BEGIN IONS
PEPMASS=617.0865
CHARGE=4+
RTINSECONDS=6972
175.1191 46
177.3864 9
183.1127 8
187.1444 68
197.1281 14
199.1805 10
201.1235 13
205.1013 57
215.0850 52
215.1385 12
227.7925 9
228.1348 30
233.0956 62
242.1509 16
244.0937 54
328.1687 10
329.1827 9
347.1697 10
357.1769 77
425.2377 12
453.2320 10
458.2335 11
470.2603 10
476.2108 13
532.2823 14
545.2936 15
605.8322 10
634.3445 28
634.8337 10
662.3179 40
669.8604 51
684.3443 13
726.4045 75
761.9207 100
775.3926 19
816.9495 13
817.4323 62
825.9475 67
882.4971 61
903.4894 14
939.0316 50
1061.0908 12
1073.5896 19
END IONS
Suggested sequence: MTLNELLQALAGHGIKLSVEGDR 0.99
Modified residues: none | Elemental formula: C106H181N31O34S | Monoisotopic mass: 2464.3108 Da | Precursor mass error: +2.5 ppm | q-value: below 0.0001 | Protein: Non-ribosomal peptide synthase/polyketide synthase (MXAN_4299, Q1D4E9) | Residues: 1-23 | Neutral mass: 2464.317 Da
Peak annotations:
| m/z | ion |
|---|---|
| 175.1191 | y1 |
| 183.1127 | int. LS-H2O |
| 187.1444 | int. TL-CO |
| 197.1281 | int. TL-H2O |
| 201.1235 | int. LS |
| 205.1013 | a2 |
| 215.0850 | b2-H2O |
| 215.1385 | int. TL |
| 228.1348 | int. LN |
| 233.0956 | b2 |
| 242.1509 | int. LQ |
| 244.0937 | int. NE |
| 328.1687 | b3-H2O |
| 329.1827 | int. TLN |
| 347.1697 | y3 |
| 357.1769 | int. LNE |
| 470.2603 | int. LNEL |
| 476.2108 | y4 |
| 605.8322 | y11^2+ |
| 634.3445 | y12^2+ |
| 662.3179 | y6 |
| 669.8604 | y13^2+ |
| 684.3443 | b6-H2O |
| 726.4045 | y14^2+ |
| 761.9207 | y15^2+ |
| 775.3926 | y7 |
| 816.9495 | y16-H2O^2+ |
| 817.4323 | y16-NH3^2+ |
| 825.9475 | y16^2+ |
| 882.4971 | y17^2+ |
| 903.4894 | y8 |
| 939.0316 | y18^2+ |
| 1073.5896 | y10 |

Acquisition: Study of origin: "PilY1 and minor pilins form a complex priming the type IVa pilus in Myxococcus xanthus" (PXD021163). The sample originates from Myxococcus xanthus DK 1622. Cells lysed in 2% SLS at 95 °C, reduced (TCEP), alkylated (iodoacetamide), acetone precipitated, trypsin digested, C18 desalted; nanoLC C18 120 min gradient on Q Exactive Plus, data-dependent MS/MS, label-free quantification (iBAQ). The sample: strain: DK1622 derivative. Digestion of the proteins employed trypsin.